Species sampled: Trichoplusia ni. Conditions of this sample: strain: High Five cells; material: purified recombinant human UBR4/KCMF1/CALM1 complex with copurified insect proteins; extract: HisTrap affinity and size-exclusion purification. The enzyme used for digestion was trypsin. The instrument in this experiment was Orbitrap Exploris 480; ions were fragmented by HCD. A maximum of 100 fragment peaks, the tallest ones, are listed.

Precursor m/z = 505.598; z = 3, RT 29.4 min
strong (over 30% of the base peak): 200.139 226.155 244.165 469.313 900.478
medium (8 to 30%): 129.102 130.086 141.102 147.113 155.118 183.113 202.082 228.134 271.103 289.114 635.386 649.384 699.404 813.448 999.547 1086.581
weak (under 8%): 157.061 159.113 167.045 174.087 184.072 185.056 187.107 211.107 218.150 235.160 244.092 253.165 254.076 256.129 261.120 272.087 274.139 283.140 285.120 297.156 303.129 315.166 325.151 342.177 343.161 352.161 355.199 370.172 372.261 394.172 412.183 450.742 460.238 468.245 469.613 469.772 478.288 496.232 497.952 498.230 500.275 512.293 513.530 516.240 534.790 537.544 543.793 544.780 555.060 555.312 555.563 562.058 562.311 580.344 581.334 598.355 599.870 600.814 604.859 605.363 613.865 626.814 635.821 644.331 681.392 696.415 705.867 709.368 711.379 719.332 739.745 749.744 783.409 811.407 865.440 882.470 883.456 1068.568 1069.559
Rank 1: NISNSVSNTEPKPK
ID confidence: 0.99
Other contenders: none
Elemental formula: C63H107N19O24; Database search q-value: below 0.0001; Observed mass: 1513.772 Da; Order not shown by the fragments: N1-I2
Assigned peaks:
* 147.113 = y1
* 244.165 = y2
* 372.261 = y3
* 469.313 = y4
* 235.160 = y4^2+
* 598.355 = y5
* 699.404 = y6
* 813.448 = y7
* 900.478 = y8
* 450.742 = y8^2+
* 999.547 = y9
* 500.275 = y9^2+
* 1086.581 = y10
* 543.793 = y10^2+
* 600.814 = y11^2+
* 644.331 = y12^2+
* 228.134 = b2
* 315.166 = b3
* 516.240 = b5
* 129.102 = y1-H2O
* 130.086 = y1-NH3
* 226.155 = y2-H2O
* 580.344 = y5-H2O
* 581.334 = y5-NH3
* 681.392 = y6-H2O
* 882.470 = y8-H2O
* 883.456 = y8-NH3
* 1068.568 = y10-H2O
* 1069.559 = y10-NH3
* 534.790 = y10-H2O^2+
* 635.821 = y12-NH3^2+
* 211.107 = b2-NH3
* 297.156 = b3-H2O
* 412.183 = b4-NH3
* 498.230 = b5-H2O
* 200.139 = a2
* 159.113 = internal SV-CO
* 174.087 = internal SN-CO
* 184.072 = internal SN-H2O
* 187.107 = internal SV
* 202.082 = internal SN
* 256.129 = internal SVS-H2O
* 271.103 = internal SNS-H2O
* 274.139 = internal SVS
* 285.120 = internal SNT-H2O
* 289.114 = internal SNS
* 303.129 = internal SNT
* 355.199 = internal EPK